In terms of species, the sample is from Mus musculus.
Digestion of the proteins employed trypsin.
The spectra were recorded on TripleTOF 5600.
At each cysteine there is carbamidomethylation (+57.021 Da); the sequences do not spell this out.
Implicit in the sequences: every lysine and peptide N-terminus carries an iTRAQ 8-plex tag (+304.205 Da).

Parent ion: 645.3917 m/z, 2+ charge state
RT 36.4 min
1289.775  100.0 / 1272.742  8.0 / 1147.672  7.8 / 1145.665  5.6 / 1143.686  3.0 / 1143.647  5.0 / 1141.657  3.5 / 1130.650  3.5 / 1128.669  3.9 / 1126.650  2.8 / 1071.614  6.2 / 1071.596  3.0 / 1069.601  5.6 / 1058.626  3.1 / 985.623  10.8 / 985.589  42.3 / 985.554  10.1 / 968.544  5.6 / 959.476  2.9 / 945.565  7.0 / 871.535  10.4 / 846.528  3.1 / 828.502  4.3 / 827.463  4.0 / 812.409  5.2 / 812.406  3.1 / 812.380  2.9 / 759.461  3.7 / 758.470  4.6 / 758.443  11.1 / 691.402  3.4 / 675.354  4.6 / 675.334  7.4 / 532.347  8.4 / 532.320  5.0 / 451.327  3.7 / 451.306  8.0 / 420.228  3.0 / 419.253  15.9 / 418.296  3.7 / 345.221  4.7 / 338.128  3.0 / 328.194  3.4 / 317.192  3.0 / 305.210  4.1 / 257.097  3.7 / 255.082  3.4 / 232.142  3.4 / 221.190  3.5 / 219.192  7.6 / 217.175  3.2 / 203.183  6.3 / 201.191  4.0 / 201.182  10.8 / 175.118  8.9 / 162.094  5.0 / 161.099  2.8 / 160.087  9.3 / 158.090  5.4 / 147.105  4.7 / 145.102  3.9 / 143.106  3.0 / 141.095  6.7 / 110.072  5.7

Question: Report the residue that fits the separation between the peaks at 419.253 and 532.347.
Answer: The gap is 113.094, which matches leucine or isoleucine (L/I), residue mass 113.084.

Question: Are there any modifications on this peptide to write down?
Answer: No, none to report.

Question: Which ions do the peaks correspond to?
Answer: 158.090 y1-NH3, 175.118 y1, 232.142 y2, 305.210 whole tag, 328.194 y3-NH3, 345.221 y3, 419.253 b1, 532.347 b2, 758.443 y7, 759.461 b4, 828.502 b5-H2O, 871.535 y8, 945.565 b6, 1289.775 p

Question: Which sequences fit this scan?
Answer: NLLNSVIGR (confidence 99%)